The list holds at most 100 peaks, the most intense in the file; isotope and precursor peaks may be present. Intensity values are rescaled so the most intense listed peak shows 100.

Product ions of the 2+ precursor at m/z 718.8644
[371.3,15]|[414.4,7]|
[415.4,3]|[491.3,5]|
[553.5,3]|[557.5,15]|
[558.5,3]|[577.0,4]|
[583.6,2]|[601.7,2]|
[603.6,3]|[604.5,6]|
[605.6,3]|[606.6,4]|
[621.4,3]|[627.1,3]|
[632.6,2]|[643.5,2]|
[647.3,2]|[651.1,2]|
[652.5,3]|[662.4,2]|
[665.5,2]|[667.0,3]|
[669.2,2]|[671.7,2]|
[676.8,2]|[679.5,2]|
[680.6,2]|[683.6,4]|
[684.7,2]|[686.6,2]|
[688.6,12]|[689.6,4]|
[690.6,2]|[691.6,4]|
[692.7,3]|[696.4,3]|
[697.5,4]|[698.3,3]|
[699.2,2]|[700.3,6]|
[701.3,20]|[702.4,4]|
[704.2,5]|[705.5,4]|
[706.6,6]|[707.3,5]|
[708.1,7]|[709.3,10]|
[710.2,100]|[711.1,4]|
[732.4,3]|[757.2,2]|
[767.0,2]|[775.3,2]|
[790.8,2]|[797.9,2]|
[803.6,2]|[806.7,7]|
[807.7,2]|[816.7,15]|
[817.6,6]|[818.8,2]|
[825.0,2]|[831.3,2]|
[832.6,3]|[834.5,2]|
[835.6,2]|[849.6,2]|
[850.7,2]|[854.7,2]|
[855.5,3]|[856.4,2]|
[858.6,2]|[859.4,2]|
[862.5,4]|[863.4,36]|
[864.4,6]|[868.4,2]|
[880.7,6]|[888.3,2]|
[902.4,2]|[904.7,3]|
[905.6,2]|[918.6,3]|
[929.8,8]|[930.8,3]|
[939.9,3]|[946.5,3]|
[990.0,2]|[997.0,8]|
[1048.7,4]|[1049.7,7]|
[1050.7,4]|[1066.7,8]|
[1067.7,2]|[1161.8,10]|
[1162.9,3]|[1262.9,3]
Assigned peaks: y3 +PVR = 371.3, y4 +W = 557.5, y5 +M = 688.6, y6 +Q = 816.7, y7 +L = 929.8, y9 +TM = 1161.8, b7 = 880.7, b8 +W = 1066.7, b10 +PV = 1262.9, b5-H2O = 603.6, b5-NH3 = 604.5, b8-H2O = 1048.7, b8-NH3 = 1049.7, p-H2O^2 = 710.2, y4+i = 558.5, b5-NH3+i = 605.6, y5+i = 689.6, y6+i = 817.6, y7+i = 930.8, b8-NH3+i = 1050.7, b8+i = 1067.7, y9+i = 1162.9
Putative peptide: QFTMLQMWPVR
Estimated confidence: confident
Elemental formula: C66H101N17O15S2 | Calculated monoisotopic mass: 1435.7104 Da | Precursor error: +2.6 ppm | Intensity explained: 45% | Stretches of unproven order: Q1-F2, T3-M4, P9-V10

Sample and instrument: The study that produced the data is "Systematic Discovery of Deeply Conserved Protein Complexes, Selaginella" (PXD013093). This sample is of Selaginella moellendorffii origin. Conditions of this sample: run type: fraction series; material: green tissue; extract: native protein extract, size exclusion chromatography; fraction: SEC fraction 20. Digestion protease: trypsin. What were the spectra measured on? Orbitrap Fusion Lumos. Expect fragment mass errors of up to 0.5 m/z.